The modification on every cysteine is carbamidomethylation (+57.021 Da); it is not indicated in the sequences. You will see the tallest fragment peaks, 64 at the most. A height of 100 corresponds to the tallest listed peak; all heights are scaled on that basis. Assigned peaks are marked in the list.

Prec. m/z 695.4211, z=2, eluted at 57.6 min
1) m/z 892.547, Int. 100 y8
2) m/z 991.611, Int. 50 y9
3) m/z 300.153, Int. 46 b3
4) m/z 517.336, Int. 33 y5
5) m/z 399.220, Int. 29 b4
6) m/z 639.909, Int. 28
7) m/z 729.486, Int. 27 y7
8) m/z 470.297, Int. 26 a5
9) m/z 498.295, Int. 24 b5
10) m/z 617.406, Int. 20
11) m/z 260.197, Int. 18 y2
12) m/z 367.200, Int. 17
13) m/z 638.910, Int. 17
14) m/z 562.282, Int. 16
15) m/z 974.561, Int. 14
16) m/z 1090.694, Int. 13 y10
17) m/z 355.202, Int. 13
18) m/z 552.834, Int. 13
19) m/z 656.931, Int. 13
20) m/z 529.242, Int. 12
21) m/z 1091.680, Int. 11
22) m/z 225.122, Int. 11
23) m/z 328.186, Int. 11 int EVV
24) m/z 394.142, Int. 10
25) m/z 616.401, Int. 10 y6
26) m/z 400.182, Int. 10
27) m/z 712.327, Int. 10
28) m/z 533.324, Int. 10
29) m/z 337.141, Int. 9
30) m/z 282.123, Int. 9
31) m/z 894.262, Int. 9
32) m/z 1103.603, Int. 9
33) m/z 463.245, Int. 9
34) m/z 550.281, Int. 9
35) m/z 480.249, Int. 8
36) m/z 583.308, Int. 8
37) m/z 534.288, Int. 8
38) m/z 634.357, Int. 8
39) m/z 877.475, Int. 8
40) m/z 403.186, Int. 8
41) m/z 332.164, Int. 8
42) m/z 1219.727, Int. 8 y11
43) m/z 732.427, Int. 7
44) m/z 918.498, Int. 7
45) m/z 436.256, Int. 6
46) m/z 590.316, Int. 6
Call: GLEVVYIVSGLLK
Match confidence: 99%
Next best: none
Modifications: none
Monoisotopic mass: 1388.8279 Da
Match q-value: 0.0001
Residues the ladder does not order: G1-L2, S9-L11, L12-K13

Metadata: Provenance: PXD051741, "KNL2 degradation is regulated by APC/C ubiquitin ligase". This one is from Arabidopsis thaliana. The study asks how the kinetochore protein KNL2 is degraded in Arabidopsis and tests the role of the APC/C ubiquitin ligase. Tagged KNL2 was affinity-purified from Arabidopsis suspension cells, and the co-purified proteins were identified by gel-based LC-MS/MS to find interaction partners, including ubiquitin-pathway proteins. Sample details: extract: IgG bead affinity purification, in-gel tryptic digest. Enzymatic digestion was performed using trypsin. The experiment used maXis as its mass spectrometer.